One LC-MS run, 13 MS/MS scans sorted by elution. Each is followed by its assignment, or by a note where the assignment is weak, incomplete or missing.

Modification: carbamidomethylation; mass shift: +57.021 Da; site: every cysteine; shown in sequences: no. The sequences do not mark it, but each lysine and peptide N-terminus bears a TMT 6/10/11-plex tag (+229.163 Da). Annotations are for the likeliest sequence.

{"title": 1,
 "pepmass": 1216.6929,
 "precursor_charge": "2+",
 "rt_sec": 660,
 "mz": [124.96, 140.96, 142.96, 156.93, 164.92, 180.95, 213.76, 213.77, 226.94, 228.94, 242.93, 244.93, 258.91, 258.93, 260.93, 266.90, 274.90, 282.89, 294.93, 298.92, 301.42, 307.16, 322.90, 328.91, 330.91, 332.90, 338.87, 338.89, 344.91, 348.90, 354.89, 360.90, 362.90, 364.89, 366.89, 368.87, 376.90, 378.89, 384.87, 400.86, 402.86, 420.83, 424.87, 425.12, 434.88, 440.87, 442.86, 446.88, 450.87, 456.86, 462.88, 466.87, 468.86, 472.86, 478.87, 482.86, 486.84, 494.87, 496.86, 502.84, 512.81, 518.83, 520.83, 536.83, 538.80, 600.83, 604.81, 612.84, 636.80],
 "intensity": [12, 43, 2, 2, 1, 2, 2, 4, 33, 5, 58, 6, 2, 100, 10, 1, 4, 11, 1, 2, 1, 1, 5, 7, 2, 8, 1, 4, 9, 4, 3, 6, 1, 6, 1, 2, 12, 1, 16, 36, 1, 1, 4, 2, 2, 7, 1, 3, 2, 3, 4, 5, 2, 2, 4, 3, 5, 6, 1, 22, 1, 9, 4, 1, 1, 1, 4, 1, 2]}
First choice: unknown
Observed mass: 2431.371 Da

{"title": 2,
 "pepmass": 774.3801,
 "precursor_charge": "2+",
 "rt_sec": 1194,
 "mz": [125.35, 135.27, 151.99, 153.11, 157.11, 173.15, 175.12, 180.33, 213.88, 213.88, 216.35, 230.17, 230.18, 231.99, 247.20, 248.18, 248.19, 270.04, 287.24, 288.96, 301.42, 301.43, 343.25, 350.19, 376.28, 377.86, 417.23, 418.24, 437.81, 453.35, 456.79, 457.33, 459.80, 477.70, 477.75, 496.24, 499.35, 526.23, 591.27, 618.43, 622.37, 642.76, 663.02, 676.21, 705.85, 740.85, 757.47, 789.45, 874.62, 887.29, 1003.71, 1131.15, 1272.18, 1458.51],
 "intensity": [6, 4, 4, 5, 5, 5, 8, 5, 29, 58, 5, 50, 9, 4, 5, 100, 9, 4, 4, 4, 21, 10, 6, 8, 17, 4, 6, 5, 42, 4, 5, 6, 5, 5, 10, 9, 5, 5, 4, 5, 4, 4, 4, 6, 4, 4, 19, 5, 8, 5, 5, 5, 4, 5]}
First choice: no confident match
Observed mass: 1546.746 Da

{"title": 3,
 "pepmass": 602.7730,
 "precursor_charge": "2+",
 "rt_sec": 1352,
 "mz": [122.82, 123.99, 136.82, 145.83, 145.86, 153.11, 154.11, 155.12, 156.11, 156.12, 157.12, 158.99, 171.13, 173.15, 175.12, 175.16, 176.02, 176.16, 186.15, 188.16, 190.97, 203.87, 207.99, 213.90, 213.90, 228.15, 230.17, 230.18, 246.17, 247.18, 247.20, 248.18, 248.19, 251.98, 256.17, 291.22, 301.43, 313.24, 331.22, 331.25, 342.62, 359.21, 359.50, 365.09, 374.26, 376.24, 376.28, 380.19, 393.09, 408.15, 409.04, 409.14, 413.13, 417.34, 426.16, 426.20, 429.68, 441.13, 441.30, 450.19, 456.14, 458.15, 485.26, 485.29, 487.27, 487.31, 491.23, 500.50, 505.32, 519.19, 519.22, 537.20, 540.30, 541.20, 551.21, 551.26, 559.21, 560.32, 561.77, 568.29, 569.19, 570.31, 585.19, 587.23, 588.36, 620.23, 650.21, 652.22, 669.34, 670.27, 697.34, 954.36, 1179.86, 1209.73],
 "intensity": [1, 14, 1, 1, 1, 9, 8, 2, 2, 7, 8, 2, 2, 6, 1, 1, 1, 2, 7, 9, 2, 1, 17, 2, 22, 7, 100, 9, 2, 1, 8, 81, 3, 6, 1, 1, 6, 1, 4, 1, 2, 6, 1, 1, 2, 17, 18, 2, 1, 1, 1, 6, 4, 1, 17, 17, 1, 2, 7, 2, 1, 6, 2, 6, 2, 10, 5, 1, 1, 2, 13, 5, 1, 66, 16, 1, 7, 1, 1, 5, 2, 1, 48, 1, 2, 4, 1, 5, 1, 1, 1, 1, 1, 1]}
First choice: no confident match
Observed mass: 1203.531 Da

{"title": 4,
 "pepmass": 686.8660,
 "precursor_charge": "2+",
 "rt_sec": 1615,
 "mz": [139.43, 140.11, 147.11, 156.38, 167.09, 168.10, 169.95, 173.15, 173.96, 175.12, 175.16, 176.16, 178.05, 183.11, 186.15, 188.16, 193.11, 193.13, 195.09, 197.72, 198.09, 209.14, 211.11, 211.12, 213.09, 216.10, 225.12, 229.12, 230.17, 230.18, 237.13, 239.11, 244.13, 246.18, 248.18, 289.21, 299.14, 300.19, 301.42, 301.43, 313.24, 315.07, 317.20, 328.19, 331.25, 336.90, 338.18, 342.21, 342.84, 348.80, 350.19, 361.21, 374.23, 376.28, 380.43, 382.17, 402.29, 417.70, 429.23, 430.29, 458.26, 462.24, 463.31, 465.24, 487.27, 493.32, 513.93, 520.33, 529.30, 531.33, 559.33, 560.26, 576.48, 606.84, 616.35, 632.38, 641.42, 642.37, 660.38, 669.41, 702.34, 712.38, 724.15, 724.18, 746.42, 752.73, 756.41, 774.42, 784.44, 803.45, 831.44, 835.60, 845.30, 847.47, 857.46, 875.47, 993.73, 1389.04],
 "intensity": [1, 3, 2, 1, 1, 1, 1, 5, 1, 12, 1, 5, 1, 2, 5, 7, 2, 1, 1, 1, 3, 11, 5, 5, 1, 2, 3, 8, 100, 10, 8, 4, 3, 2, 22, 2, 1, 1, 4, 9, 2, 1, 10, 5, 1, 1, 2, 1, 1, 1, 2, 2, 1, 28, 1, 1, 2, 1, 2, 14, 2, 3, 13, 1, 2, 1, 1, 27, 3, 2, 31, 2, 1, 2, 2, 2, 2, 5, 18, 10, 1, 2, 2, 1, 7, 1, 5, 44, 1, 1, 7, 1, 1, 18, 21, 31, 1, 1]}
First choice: none found
Observed mass: 1371.717 Da

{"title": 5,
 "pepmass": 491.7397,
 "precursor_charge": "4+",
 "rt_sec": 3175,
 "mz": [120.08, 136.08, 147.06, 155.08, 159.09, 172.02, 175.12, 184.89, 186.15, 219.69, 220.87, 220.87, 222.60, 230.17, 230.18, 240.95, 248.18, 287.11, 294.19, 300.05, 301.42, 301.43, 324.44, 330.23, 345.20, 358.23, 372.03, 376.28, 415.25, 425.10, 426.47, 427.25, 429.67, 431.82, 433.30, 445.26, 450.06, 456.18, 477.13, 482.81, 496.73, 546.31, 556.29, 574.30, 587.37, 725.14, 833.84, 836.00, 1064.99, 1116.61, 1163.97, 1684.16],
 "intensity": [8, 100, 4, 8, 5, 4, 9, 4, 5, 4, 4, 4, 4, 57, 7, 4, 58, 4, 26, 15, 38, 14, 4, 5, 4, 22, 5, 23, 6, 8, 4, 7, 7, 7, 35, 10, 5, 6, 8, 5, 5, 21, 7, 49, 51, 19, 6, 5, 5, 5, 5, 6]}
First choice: no reliable match
Observed mass: 1962.930 Da

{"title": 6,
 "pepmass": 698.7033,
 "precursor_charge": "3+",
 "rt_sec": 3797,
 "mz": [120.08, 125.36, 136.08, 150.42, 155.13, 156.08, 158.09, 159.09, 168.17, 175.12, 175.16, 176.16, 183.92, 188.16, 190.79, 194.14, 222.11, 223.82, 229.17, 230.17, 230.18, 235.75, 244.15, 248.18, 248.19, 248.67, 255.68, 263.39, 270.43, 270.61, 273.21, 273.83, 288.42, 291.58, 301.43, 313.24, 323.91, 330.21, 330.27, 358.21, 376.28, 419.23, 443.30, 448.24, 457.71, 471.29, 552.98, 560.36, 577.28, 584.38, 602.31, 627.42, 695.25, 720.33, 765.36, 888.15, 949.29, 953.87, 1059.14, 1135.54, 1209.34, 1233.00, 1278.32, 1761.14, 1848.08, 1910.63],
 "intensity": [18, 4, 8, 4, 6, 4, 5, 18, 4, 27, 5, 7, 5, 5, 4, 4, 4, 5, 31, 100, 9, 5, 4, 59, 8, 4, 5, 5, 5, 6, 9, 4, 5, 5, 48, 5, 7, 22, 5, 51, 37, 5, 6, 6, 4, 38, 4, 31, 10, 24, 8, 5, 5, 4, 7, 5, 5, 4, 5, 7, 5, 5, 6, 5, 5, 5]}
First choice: no confident match
Observed mass: 2093.088 Da

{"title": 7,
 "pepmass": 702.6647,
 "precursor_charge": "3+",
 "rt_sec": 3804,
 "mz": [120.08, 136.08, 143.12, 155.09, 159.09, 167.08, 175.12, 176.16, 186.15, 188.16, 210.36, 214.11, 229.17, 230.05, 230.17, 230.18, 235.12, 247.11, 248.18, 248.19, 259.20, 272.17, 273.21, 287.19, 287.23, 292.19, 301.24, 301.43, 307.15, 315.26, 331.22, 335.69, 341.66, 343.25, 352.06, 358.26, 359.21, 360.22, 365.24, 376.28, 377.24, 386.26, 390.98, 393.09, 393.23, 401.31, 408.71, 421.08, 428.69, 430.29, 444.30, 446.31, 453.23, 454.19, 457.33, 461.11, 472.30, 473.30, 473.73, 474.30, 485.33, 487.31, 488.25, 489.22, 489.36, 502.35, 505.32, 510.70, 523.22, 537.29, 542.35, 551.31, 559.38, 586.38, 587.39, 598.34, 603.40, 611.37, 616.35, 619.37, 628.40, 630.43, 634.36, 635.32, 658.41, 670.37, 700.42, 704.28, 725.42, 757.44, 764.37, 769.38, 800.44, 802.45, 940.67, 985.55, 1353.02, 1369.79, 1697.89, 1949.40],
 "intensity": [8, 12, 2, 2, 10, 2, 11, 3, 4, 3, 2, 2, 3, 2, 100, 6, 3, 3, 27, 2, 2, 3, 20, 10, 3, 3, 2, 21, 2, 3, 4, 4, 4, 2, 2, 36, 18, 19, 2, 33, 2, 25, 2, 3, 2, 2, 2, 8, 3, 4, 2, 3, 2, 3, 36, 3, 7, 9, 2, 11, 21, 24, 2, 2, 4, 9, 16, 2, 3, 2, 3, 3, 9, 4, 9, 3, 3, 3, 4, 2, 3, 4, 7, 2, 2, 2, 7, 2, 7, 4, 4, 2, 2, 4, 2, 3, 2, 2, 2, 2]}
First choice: unidentified
Observed mass: 2104.972 Da

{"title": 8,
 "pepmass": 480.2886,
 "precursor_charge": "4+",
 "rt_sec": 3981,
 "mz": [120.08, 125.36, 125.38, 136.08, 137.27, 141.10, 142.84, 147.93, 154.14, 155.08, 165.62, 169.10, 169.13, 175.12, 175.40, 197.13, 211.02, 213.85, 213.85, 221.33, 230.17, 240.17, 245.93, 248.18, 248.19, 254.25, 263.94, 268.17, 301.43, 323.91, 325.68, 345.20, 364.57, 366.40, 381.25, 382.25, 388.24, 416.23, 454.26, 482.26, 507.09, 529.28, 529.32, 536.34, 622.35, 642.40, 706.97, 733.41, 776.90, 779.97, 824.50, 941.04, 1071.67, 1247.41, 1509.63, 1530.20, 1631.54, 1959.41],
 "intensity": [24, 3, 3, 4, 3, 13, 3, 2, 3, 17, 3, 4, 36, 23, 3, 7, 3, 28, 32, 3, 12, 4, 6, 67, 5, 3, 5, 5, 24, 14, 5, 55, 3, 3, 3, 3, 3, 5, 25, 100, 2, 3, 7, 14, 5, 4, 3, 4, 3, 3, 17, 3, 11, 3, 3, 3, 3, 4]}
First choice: none found
Observed mass: 1917.125 Da

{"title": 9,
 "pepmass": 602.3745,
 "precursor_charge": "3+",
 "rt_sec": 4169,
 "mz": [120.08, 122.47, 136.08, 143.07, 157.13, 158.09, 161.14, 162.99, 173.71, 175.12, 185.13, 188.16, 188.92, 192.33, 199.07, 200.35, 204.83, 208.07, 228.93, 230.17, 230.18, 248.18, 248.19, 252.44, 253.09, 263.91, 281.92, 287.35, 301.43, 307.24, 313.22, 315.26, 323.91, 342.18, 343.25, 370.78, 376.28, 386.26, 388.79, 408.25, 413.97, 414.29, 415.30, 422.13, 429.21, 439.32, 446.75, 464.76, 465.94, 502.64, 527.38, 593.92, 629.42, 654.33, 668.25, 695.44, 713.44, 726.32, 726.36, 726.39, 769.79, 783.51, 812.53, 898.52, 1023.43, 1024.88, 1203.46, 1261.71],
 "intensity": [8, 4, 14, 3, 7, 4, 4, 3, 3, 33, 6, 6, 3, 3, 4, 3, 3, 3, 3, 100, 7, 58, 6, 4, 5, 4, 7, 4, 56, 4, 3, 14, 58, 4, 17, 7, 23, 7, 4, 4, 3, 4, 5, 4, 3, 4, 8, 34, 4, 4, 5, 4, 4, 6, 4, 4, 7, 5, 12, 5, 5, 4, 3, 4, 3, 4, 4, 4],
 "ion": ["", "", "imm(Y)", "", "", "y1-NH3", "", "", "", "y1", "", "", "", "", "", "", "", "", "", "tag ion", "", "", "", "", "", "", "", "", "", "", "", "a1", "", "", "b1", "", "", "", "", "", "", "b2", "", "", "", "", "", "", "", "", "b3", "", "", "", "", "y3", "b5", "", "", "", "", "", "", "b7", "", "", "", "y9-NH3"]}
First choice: IALEGANVIYKR
Match confidence: favoured, 80%
Observed mass: 1804.102 Da

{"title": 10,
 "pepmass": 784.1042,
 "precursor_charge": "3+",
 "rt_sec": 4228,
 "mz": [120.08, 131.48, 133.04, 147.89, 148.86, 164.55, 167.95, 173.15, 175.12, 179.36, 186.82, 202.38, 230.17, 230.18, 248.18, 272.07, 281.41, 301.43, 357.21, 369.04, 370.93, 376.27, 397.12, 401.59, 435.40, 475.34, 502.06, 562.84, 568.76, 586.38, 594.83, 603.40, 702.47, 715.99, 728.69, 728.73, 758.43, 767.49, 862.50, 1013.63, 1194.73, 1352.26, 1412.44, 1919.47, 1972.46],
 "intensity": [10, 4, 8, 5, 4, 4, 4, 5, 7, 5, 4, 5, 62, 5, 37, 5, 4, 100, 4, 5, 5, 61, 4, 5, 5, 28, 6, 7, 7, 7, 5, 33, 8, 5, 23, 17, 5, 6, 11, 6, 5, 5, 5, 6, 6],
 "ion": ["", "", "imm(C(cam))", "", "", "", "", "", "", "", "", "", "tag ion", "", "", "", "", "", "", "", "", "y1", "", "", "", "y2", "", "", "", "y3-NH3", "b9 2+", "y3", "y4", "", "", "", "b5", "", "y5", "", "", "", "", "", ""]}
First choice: RVGDTLLGM(+15.99)ATQCVQVK
Match confidence: probable, 90%
PTMs: oxidation on M9; Cleavages seen: 7 of 16; Observed mass: 2349.291 Da

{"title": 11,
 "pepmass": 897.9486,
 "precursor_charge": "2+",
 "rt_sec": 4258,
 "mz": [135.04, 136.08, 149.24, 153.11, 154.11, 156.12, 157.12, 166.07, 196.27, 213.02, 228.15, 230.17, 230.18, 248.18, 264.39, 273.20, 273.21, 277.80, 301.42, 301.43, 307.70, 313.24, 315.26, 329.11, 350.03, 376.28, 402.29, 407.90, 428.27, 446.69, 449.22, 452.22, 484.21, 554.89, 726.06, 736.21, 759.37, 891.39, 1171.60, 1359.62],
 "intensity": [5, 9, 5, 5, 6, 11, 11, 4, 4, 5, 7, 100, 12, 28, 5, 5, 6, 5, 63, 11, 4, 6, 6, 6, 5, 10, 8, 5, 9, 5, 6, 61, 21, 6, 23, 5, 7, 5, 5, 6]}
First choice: unidentified
Observed mass: 1793.883 Da

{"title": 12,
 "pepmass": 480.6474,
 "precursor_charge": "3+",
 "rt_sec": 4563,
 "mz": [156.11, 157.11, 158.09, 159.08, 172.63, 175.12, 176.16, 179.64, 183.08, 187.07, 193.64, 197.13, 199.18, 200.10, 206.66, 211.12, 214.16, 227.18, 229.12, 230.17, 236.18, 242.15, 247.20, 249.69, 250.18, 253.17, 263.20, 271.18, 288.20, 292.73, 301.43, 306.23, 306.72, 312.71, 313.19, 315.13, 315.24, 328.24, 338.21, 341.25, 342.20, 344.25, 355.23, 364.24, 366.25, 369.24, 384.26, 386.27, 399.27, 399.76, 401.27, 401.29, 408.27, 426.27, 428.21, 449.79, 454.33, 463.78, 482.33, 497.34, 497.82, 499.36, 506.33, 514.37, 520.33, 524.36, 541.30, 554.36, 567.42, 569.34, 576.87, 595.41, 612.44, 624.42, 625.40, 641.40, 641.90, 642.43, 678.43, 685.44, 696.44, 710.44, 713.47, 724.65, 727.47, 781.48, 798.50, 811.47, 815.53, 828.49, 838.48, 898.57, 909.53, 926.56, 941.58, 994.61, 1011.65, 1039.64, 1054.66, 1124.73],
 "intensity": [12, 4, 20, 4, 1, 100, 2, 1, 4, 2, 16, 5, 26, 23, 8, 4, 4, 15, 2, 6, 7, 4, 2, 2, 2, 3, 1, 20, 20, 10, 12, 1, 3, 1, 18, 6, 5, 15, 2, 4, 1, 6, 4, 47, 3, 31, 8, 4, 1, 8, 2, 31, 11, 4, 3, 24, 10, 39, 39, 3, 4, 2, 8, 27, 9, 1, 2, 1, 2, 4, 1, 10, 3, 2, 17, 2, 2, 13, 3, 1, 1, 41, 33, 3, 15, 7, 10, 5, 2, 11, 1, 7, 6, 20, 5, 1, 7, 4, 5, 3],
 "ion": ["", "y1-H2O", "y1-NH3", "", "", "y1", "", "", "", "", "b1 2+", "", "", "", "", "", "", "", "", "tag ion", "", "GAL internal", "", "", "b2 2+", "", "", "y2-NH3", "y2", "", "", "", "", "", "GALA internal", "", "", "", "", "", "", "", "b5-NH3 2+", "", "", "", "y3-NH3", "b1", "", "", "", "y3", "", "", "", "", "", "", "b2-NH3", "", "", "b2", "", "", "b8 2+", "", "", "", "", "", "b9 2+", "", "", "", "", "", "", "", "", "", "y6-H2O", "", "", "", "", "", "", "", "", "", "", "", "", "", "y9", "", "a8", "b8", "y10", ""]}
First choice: RLVGALAELLR
Match confidence: uncertain, 40%
Observed mass: 1438.920 Da

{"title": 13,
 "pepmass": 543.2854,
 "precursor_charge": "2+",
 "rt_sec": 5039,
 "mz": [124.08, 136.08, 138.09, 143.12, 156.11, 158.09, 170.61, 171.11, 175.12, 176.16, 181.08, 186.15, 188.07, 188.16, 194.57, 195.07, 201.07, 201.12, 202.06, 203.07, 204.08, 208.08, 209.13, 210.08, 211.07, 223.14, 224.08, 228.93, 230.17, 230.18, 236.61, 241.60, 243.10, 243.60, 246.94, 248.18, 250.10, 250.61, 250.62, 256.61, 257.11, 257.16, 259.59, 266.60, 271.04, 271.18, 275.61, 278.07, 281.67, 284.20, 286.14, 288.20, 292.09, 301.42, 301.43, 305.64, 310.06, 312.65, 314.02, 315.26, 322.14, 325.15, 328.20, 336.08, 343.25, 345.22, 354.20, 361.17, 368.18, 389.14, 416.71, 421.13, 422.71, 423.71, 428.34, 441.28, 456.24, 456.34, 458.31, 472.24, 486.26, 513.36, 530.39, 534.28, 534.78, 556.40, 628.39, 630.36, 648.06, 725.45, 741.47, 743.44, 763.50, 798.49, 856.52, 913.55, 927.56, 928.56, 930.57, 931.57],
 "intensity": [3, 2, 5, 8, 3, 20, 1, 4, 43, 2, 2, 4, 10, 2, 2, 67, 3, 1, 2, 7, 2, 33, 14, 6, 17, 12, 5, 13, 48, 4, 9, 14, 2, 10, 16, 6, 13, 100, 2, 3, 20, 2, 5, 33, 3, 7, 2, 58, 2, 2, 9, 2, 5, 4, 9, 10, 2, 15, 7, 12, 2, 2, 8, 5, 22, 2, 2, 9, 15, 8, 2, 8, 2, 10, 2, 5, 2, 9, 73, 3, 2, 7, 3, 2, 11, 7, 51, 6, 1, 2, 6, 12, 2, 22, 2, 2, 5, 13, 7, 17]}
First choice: unassigned
Observed mass: 1084.556 Da

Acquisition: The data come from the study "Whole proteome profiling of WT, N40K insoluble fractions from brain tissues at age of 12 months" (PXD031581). Sample from Mus musculus. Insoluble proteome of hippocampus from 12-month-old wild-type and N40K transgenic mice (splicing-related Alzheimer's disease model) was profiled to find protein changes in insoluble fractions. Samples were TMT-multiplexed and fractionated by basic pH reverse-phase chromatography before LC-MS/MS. Recorded for this sample: run type: fraction series; material: hippocampus; time: 12 months of age; extract: RIPA-insoluble fraction (8 M urea, 2% SDS); tmt mix: wild type and N40K transgenic; fraction: 28. The digesting enzyme was trypsin. Spectra were acquired by HCD fragmentation; the instrument was Q Exactive HF.